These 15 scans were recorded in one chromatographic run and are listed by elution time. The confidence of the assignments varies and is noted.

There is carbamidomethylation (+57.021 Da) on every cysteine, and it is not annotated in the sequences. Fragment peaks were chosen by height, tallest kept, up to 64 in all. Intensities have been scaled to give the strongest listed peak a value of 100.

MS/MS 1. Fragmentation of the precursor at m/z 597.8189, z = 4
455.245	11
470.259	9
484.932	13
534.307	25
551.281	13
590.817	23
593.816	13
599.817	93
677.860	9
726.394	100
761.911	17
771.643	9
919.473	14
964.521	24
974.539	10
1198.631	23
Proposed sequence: EAVKHFGPAPGVPHSNTKPYVR
Probability correct: 90%
Modified residues: none
Calculated monoisotopic mass: 2387.2498 Da
Share of listed intensity explained: 81%
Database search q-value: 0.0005
Measured neutral mass: 2387.246 Da
Order not fixed by the main ion series: E1-P8, G11-V12, P13-H14, S15-K18, P19-R22
Identified fragments:
y4	534.307
y10-H2O²⁺	590.817
y10²⁺	599.817
y12²⁺	677.860
y13²⁺	726.394
y14²⁺	761.911
b9-H2O	919.473
y8	964.521
y10	1198.631

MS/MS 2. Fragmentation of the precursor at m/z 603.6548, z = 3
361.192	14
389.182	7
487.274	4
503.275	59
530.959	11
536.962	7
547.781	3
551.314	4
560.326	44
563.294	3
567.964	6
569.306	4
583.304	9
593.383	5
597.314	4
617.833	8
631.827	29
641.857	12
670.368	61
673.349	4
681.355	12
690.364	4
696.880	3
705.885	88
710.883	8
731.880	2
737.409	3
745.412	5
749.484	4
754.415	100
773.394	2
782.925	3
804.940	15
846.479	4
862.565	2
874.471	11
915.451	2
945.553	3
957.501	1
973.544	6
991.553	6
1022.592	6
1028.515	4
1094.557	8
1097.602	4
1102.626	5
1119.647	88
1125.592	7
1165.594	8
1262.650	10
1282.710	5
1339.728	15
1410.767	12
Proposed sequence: AETPAGYPCIRPIHVK
Probability correct: 99%
Modified residues: only the fixed ones
Calculated monoisotopic mass: 1807.9403 Da
Share of listed intensity explained: 72%
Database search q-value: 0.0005
Measured neutral mass: 1807.943 Da
Order not fixed by the main ion series: A1-E2, P12-K16
Identified fragments:
internal PAGY	389.182
y13³⁺	503.275
y14³⁺	536.962
y9²⁺	560.326
y5	593.383
y10²⁺	641.857
y11²⁺	670.368
y12²⁺	705.885
internal PCIRPI	737.409
y6	749.484
y13²⁺	754.415
b14-H2O²⁺	773.394
y14²⁺	804.940
y7	862.565
y8	1022.592
y9-NH3	1102.626
y9	1119.647
y10	1282.710
y11	1339.728
y12	1410.767

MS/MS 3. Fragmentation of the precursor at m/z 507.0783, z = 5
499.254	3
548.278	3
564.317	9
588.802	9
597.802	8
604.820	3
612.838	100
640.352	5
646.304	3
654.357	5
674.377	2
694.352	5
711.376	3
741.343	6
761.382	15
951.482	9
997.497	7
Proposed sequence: VVHTEQKAVDSLPLPRPSSSEVR
Probability correct: 60%
Runners-up: anything else (40%)
Measured neutral mass: 2530.355 Da
Identified fragments:
y9-NH3²⁺	499.254
b5-H2O	548.278
y10²⁺	564.317
b11-H2O²⁺	588.802
b11²⁺	597.802
y11²⁺	612.838
y6-H2O	646.304
b12²⁺	654.357
b6	694.352
y7	761.382
y9-NH3	997.497

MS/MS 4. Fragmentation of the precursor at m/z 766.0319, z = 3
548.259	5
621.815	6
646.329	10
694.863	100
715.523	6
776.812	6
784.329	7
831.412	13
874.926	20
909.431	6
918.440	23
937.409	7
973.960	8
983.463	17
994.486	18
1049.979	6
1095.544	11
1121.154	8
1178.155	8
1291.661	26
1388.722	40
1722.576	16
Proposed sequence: SLMESSGSEPPVTPSRYESQK
Probability correct: 90%
Modified residues: none
Calculated monoisotopic mass: 2295.0689 Da
Share of listed intensity explained: 75%
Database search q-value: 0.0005
Species: Arabidopsis thaliana
Measured neutral mass: 2295.074 Da
Order not fixed by the main ion series: S1-E4, G7-E9, P11-V12, P14-K21
Identified fragments:
y11²⁺	646.329
y12²⁺	694.863
y15²⁺	831.412
y16²⁺	874.926
y17-H2O²⁺	909.431
y17²⁺	918.440
y18-H2O²⁺	973.960
y8	994.486
y9	1095.544
y11	1291.661
y12	1388.722

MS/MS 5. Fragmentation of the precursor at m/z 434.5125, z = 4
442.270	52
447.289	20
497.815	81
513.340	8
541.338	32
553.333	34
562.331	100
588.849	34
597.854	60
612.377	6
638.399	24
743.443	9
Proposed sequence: KAIEVAETVRPVPGLR
Probability correct: 90%
Modified residues: none
Calculated monoisotopic mass: 1734.0152 Da
Share of listed intensity explained: 98%
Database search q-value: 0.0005
Measured neutral mass: 1734.021 Da
Order not fixed by the main ion series: K1-E4, V9-R10, V12-R16
Identified fragments:
b4	442.270
y8²⁺	447.289
y9²⁺	497.815
a5	513.340
b5	541.338
y10-H2O²⁺	553.333
y10²⁺	562.331
b11-H2O²⁺	588.849
b11²⁺	597.854
b6	612.377
y6	638.399

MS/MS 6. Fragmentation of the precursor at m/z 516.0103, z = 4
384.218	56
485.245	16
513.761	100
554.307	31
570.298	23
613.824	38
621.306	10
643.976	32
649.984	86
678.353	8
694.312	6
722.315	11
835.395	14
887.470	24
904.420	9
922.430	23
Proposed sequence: LSSRDFESLGSDGRPGPQR
Probability correct: 90%
Modified residues: none
Calculated monoisotopic mass: 2060.0035 Da
Share of listed intensity explained: 81%
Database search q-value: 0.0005
Species: Arabidopsis thaliana
Measured neutral mass: 2060.012 Da
Order not fixed by the main ion series: S2-E7, S11-D12, G13-R14, P15-R19
Identified fragments:
y7²⁺	384.218
y9²⁺	485.245
y10²⁺	513.761
y5	554.307
y11²⁺	570.298
y12²⁺	613.824
y18³⁺	649.984
b7	835.395
b8-H2O	904.420
b8	922.430

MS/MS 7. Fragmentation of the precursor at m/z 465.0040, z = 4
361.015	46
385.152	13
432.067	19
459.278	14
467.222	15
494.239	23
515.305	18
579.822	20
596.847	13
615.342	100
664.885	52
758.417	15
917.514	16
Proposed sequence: VNEWVAEITKRPASEK
Probability correct: 90%
Modified residues: none
Calculated monoisotopic mass: 1855.9792 Da
Share of listed intensity explained: 52%
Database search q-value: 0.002
Measured neutral mass: 1855.987 Da
Order not fixed by the main ion series: V1-W4, I8-K16
Identified fragments:
y9²⁺	515.305
y10²⁺	579.822
y11²⁺	615.342
y12²⁺	664.885

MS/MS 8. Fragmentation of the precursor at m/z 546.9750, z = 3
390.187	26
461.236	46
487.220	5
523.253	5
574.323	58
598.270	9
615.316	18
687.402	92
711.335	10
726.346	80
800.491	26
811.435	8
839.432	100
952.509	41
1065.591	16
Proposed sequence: KPAEDGQLIILAAGDK
Probability correct: 90%
Modified residues: none
Calculated monoisotopic mass: 1637.8988 Da
Share of listed intensity explained: 87%
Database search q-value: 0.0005
Measured neutral mass: 1637.903 Da
Order not fixed by the main ion series: K1-Q7, A12-K16
Identified fragments:
y5	461.236
b5-H2O	523.253
y6	574.323
y7	687.402
b7	726.346
y8	800.491
a8	811.435
b8	839.432
b9	952.509
b10	1065.591

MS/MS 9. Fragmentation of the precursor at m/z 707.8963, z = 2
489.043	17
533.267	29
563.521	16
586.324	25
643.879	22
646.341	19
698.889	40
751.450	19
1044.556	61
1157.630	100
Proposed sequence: EKLGDILIQEEK
Probability correct: 90%
Modified residues: none
Calculated monoisotopic mass: 1413.7715 Da
Share of listed intensity explained: 77%
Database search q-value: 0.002
Measured neutral mass: 1413.778 Da
Order not fixed by the main ion series: E1-K2, G4-L7, Q9-K12
Identified fragments:
y4	533.267
y5	646.341
precursor-H2O²⁺	698.889
b7-H2O	751.450
y9	1044.556
y10	1157.630

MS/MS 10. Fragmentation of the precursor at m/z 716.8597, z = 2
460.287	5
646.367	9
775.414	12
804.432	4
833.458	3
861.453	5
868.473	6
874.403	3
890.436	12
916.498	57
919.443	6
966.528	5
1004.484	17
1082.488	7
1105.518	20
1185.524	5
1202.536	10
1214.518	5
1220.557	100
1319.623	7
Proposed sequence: IVDTNDEWIATR
Probability correct: 99%
Modified residues: none
Calculated monoisotopic mass: 1431.6994 Da
Share of listed intensity explained: 64%
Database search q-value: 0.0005
Measured neutral mass: 1431.705 Da
Order not fixed by the main ion series: I9-R12
Identified fragments:
y4	460.287
y5	646.367
y6	775.414
y7	890.436
y8	1004.484
y9	1105.518
y10-H2O	1202.536
y10	1220.557
y11	1319.623

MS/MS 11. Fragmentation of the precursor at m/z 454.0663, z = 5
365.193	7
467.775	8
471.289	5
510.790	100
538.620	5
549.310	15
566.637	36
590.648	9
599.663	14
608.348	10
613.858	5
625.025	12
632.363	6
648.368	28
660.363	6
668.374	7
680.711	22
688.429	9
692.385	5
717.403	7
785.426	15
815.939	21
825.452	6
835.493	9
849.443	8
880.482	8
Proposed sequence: IIPALKEEFKYVNIHQVPK
Probability correct: 90%
Modified residues: none
Calculated monoisotopic mass: 2265.2885 Da
Share of listed intensity explained: 33%
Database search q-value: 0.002
Species: Arabidopsis thaliana
Measured neutral mass: 2265.295 Da
Order not fixed by the main ion series: A4-K6, E7-K10, N13-I14, Q16-K19
Identified fragments:
internal NIH	365.193
y8²⁺	467.775
y4	471.289
y9²⁺	549.310
y5	608.348
y16³⁺	648.368
y17³⁺	680.711
y13²⁺	815.939
y7	835.493

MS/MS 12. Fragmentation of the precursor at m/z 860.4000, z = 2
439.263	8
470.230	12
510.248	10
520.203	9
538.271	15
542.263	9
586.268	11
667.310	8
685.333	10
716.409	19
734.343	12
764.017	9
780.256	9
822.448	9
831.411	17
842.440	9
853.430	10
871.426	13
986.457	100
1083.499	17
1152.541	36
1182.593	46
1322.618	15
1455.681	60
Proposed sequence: SEALHFSVDPVGTDVM[Oxidation]
Probability correct: 90%
Modified residues: oxidation on M16
Calculated monoisotopic mass: 1718.7822 Da
Share of listed intensity explained: 71%
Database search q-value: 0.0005
Measured neutral mass: 1718.785 Da
Order not fixed by the main ion series: S1-H5, S7-V8, G12-D14, V15-M16
Identified fragments:
internal PVGTD	470.230
y5-H2O	520.203
b5	538.271
b10²⁺	542.263
b6-H2O	667.310
b6	685.333
y7	734.343
b8-H2O	853.430
b8	871.426
b9	986.457
b10	1083.499
b11	1182.593
b13-H2O	1322.618
b14	1455.681

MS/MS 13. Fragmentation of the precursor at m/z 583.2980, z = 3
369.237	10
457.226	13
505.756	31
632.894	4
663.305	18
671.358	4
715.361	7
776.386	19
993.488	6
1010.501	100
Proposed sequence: TAFSFALPHIMGWNR
Probability correct: 90%
Modified residues: none
Calculated monoisotopic mass: 1746.8664 Da
Share of listed intensity explained: 90%
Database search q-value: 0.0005
Measured neutral mass: 1746.872 Da
Order not fixed by the main ion series: T1-S4, F5-L7, M11-R15
Identified fragments:
y7²⁺	457.226
y8²⁺	505.756
y5	663.305
y11²⁺	671.358
y6	776.386
y8-NH3	993.488
y8	1010.501

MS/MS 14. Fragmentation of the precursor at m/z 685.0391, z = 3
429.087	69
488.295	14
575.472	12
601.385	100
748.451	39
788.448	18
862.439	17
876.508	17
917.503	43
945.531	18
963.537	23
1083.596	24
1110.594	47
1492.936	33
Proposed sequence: RAFLLFQSFLDNKPLPM[Oxidation]
Probability correct: 90%
Modified residues: oxidation on M17
Calculated monoisotopic mass: 2052.0867 Da
Share of listed intensity explained: 54%
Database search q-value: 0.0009
Species: Arabidopsis thaliana
Measured neutral mass: 2052.095 Da
Order not fixed by the main ion series: R1-L4, L10-M17
Identified fragments:
b4	488.295
b5	601.385
b6	748.451
b7	876.508
b8-H2O	945.531
b8	963.537
b9	1110.594

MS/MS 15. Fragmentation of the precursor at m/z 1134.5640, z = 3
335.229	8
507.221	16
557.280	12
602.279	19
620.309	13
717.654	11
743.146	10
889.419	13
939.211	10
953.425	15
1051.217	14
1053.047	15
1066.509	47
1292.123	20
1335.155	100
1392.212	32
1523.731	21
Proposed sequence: SYANALISSFEDPEKILEQTVIEM[Oxidation]NSDLTK
Probability correct: 60%
Runners-up: anything else (40%)
Measured neutral mass: 3400.670 Da
Identified fragments:
b5	507.221
b6	620.309
y8	953.425
y9	1066.509
y23²⁺	1335.155
y13	1523.731

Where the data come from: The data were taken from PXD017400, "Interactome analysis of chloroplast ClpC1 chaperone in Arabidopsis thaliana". Organism of origin: Arabidopsis thaliana. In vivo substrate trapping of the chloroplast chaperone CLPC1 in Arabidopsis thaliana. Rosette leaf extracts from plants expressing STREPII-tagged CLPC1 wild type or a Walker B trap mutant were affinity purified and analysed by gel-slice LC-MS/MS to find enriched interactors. Sample details: material: rosette leaf, StrepTactin affinity eluate. Enzyme used for proteolysis: trypsin. For these measurements the instrument was Q Exactive.